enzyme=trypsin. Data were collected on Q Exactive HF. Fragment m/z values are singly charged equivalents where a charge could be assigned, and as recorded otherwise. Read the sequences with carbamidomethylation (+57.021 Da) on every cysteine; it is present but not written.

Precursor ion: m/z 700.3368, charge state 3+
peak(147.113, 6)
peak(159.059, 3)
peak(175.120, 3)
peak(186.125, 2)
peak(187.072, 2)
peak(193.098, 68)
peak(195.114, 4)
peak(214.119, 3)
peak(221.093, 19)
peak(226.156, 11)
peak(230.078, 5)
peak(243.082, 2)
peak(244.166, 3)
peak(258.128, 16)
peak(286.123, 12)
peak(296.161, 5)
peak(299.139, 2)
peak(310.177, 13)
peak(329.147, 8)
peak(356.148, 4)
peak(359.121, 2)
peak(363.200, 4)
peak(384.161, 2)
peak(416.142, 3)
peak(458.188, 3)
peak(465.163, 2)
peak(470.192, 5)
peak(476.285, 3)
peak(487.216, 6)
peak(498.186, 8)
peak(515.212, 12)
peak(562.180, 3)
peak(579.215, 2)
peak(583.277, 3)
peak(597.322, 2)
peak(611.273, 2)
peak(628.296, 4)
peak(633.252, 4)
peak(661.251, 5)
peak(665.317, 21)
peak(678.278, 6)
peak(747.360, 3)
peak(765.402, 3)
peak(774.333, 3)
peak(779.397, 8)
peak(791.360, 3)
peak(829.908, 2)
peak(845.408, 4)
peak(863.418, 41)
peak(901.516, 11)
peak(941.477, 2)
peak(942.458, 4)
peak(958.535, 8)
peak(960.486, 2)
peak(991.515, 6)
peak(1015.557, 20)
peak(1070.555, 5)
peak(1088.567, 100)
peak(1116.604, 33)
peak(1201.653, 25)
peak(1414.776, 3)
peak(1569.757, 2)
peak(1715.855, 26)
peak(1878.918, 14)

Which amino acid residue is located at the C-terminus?
It is lysine (K).

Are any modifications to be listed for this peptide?
No, none to report.

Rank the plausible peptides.
1. GYYGEDNVIPKPTPEEYK: 0.99

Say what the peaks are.
1088.567 [y9], 193.098 [a2], 863.418 [y7], 1715.855 [y15], 1201.653 [y10], 665.317 [y5], 221.093 [b2], 1878.918 [y16], 310.177 [y2], 226.156 [int(PK)], 329.147 [int(DNV)], 991.515 [y8], 147.113 [y1], 230.078 [int(DN)], 296.161 [int(PTP)], 1070.555 [y9-H2O], 845.408 [y7-H2O], 356.148 [int(PEE)], 416.142 [int(GEDN)], 214.119 [int(NV)], 765.402 [y13²⁺], 1414.776 [y12], 458.188 [int(EDNV)], 465.163 [int(YGED)], 359.121 [int(EDN)], 384.161 [b3], 186.125 [int(NV-CO)], 187.072 [int(GE)]

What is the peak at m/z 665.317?
m/z 665.317 is identified as y5, representing the last 5 residues (PEEYK), charge 1+.